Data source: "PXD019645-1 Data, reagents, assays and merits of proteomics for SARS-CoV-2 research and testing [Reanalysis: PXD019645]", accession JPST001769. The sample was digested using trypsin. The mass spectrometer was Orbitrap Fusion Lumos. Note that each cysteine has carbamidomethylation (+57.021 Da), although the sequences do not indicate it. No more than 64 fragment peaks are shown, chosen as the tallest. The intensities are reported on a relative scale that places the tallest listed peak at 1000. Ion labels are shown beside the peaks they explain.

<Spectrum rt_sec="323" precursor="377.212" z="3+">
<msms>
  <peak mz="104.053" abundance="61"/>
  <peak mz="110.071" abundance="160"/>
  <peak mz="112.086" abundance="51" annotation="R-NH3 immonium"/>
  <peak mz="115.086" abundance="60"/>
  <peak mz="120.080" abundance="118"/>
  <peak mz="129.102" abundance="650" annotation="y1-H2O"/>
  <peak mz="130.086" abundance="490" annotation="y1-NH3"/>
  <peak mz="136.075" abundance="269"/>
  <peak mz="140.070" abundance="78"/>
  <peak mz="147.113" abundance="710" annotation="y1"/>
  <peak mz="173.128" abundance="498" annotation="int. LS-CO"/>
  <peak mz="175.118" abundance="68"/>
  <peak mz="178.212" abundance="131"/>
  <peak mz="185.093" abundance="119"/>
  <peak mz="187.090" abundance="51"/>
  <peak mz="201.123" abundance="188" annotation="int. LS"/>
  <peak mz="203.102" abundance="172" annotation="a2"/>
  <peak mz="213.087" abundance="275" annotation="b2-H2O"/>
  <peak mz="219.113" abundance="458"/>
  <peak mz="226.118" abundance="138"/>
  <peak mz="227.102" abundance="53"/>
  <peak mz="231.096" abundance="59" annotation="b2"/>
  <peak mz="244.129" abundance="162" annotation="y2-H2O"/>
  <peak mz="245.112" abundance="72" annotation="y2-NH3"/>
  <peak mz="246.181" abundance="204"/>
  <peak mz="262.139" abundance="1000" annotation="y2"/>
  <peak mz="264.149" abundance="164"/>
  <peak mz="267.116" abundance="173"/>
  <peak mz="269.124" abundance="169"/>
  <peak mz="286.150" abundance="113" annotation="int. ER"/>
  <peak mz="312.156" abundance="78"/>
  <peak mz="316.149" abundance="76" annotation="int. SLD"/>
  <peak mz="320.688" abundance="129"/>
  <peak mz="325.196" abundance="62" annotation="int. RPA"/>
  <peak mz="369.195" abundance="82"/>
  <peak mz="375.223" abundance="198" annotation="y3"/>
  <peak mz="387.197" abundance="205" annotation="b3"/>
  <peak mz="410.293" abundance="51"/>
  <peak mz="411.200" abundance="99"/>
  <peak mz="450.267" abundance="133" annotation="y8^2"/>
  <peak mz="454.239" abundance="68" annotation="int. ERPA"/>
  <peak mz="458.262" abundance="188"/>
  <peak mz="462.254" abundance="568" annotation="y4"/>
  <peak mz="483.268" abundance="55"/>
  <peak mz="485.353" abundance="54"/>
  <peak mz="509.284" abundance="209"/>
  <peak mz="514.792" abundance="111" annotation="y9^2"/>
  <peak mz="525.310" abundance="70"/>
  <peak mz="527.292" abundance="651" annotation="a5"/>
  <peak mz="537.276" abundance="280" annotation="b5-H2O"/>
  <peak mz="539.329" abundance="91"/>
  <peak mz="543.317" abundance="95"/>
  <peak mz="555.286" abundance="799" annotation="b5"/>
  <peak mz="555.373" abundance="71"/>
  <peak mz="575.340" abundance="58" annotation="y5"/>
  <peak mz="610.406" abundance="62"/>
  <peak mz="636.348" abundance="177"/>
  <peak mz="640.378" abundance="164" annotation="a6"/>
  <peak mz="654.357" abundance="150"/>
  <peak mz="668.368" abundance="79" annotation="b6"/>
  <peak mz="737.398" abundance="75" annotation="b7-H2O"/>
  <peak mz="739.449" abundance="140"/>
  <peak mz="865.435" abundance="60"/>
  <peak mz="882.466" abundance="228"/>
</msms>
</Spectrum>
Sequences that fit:
- TERPALSLDK (firm, 99%)
Calculated monoisotopic mass: 1128.6139 Da
Share of listed intensity explained: 64%
Backbone bonds with an ion: 8 of 9
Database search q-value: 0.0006
Neutral mass: 1128.614 Da
Order taken from the database: P4-A5